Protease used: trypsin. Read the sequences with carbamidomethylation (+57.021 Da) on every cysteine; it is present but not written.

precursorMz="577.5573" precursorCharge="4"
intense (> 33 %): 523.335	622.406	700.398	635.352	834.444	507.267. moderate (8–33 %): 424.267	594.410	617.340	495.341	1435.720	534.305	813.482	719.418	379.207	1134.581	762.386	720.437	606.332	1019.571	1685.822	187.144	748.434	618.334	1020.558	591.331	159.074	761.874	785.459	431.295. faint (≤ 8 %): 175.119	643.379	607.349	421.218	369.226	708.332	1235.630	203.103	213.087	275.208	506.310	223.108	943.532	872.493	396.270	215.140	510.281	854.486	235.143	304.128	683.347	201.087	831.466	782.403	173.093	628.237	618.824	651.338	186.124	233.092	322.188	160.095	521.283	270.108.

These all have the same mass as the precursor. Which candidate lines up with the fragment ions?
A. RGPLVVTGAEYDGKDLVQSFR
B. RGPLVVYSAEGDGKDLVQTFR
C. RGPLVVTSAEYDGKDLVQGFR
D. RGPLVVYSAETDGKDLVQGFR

Candidate D.

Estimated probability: 99%
Ions assigned:
523.335  b5
622.406  b6
834.444  y7
507.267  y4
424.267  b4
594.410  a6
495.341  a5
1435.720  y13
719.418  y6
379.207  y3
1134.581  y10
606.332  y5
1019.571  y9
1685.822  y15
618.334  y11^2
159.074  internal SA
761.874  y14^2
785.459  b7
175.119  y1
1235.630  y11
506.310  b5-NH3
943.532  b9
872.493  b8
396.270  a4
510.281  y9^2
854.486  b8-H2O
201.087  internal AE
173.093  internal AE-CO
186.124  internal GK
322.188  y2
Probably co-isolated: RYTLTLTETDNWIGPDGVKK (4+, m/z 577.56): y2 275.208, b3 421.218, y4 431.295, b4 534.305, b5 635.352, y6 643.379, y7 700.398, b6 748.434, y8 813.482